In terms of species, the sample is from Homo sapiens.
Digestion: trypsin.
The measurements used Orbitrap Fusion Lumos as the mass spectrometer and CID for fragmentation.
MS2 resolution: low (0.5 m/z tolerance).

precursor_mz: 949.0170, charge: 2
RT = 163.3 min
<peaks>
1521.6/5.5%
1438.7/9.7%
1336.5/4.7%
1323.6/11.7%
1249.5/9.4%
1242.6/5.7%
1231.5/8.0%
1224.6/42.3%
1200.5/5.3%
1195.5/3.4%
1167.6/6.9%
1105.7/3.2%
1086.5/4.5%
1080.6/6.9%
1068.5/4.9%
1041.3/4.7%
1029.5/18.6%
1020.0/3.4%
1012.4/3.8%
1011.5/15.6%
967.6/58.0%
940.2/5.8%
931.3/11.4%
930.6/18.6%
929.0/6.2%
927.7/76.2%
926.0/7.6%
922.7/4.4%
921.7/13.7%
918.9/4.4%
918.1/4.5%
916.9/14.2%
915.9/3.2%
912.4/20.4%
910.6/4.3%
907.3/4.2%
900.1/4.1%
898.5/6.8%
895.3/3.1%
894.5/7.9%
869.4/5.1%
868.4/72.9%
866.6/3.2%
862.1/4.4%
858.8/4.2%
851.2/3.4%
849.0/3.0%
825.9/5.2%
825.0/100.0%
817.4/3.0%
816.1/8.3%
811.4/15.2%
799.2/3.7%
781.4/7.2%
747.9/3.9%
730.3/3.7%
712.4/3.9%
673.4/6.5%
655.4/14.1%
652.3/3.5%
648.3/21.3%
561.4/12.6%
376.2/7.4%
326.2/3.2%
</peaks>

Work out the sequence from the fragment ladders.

For precursor m/z 949.0170 and charge 2+: neutral mass 1896.019 Da.

Beginning at water plus a proton (19.018), read the y ions from the C-terminus:
y1 376.2: +357.2 = K(+229.16)
y3 561.4: +185.2 = a gap that fits A + N, or G + Q (order open)
y4 648.3: +86.9 = S
y5 811.4: +163.1 = Y
y6 868.4: +57.0 = G
y7 967.6: +99.2 = V
y8 1080.6: +113.0 = L/I
y9 1167.6: +87.0 = S
y10 1224.6: +57.0 = G
y11 1323.6: +99.0 = V
y12 1438.7: +115.1 = D
Spacing between the final y ion and MH+: 458.3 = a gap that fits K(+229.16) + T (order open)

In the b series, reading runs from the N-terminus and begins at a proton (1.007):
b(n) 673.4: +672.4 = residues not identified by this step
b(n) 730.3: +56.9 = G
b(n) 817.4: +87.1 = S
b(n) 930.6: +113.2 = L/I
b(n) 1029.5: +98.9 = V
b(n) 1086.5: +57.0 = G
b(n) 1249.5: +163.0 = Y
b(n) 1336.5: +87.0 = S
b(n) 1521.6: +185.1 = a gap that fits A + N, or G + Q (order open)
Last b ion to MH+ minus water: 357.4 = K(+229.16)

Putting the steps together: <gap 458.3>DVGSLVGYS<gap 185.1>K(+229.16). This is not a full sequence. Mass does not tell L from I, so L stands for either.

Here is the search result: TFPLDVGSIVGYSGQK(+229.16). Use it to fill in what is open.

458.3 = TFPL (calculated 458.253)
185.1 = GQ (calculated 185.080)
The peptide's calculated mass is 1896.020 Da.

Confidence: 99%
Peak assignments: 376.2 y1 | 561.4 y3 | 648.3 y4 | 655.4 b6-H2O | 673.4 b6 | 712.4 b7-H2O | 730.3 b7 | 799.2 b8-H2O | 811.4 y5 | 816.1 y14-H2O++ | 817.4 b8 | 825.0 y14++ | 868.4 y6 | 869.4 y6 isotope | 898.5 y15++ | 912.4 b9-H2O | 930.6 b9 | 967.6 y7 | 1011.5 b10-H2O | 1012.4 b10-H2O isotope | 1029.5 b10 | 1068.5 b11-H2O | 1080.6 y8 | 1086.5 b11 | 1167.6 y9 | 1224.6 y10 | 1231.5 b12-H2O | 1249.5 b12 | 1323.6 y11 | 1336.5 b13 | 1438.7 y12 | 1521.6 b15